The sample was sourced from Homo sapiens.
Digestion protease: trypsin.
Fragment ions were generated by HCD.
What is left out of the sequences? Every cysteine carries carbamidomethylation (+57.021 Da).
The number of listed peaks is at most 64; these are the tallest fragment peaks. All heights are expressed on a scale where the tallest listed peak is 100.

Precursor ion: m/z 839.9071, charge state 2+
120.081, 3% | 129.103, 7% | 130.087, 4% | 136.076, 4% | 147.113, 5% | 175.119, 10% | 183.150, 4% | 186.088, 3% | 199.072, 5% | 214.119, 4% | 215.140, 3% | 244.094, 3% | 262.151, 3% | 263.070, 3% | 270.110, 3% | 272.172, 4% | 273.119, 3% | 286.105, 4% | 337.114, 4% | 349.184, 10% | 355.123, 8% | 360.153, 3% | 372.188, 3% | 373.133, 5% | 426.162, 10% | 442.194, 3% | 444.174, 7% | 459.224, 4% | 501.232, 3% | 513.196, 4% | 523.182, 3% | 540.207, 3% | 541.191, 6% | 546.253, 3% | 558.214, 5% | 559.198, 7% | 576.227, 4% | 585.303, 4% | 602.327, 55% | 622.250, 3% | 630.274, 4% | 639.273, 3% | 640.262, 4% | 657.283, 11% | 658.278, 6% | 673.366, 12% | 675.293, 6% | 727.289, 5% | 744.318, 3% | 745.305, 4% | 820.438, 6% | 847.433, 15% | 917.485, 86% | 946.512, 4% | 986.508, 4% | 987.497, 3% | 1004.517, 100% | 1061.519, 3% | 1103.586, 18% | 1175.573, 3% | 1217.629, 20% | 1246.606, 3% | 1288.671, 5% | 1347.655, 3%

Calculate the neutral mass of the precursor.
1677.800 Da, where the mass equals 2 times (m/z − 1.00728).

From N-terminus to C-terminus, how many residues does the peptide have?
It has 17 residues.

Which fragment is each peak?
imm. F: 120.081
y1: 175.119
internal-AN: 186.088
b2-H2O: 199.072
internal-NV: 214.119
y2: 262.151
internal-SAN: 273.119
b3-H2O: 286.105
y3: 349.184
internal-SSAN: 360.153
internal-SANV: 372.188
b4-H2O: 373.133
b5-H2O: 444.174
b6-H2O: 558.214
b6-NH3: 559.198
b6: 576.227
y6-NH3: 585.303
y6: 602.327
b7-H2O: 657.283
y7: 673.366
b7: 675.293
b8-H2O: 744.318
b8-NH3: 745.305
y8: 820.438
y9: 917.485
y10-H2O: 986.508
y10-NH3: 987.497
y10: 1004.517
y11: 1103.586
y12: 1217.629
y13: 1288.671

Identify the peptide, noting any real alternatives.
ESSSANVSPFAPGVSSR - 99%

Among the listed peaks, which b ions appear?
b6 and b7.

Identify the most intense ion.
mz=1004.517; ion=y10; description=the last 10 residues (SPFAPGVSSR), charge 1+

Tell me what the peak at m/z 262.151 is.
It is y2 at m/z 262.151: the last 2 residues (SR), charge 1+.